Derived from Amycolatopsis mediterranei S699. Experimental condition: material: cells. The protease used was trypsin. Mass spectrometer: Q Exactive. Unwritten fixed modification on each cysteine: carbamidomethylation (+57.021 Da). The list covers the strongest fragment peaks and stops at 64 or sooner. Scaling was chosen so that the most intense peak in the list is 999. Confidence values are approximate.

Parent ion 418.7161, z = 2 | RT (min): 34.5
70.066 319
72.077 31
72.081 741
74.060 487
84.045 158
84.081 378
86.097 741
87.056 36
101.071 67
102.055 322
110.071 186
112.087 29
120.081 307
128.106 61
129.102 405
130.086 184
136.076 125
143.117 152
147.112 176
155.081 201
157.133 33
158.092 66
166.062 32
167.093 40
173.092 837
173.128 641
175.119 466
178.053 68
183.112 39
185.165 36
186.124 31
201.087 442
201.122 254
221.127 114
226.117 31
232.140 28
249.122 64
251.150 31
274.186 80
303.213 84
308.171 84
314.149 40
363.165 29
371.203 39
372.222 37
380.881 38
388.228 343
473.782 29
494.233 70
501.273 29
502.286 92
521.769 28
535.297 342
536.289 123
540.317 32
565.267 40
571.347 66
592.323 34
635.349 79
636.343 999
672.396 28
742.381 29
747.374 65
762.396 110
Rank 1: AETFNVR
Certainty: 99%
Mods: none
Chemical formula: C36H57N11O12
Monoisotopic mass: 835.4188 Da
Precursor error: -1.4 ppm
Matched intensity: 53%
Bond coverage: 5 of 6
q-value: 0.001
Residues whose order the peaks leave open: A1-E2
Peak identities: 636.343 y5; 173.092 a2; 72.081 imm V; 74.060 imm T; 175.119 y1; 201.087 b2; 388.228 y3; 535.297 y4; 102.055 imm E; 120.081 imm F; 84.045 imm E-H2O; 221.127 TF-CO internal; 274.186 y2; 158.092 y1-NH3; 747.374 y6-H2O; 249.122 TF internal; 371.203 y3-NH3; 87.056 imm N; 112.087 imm R-NH3; 363.165 TFN internal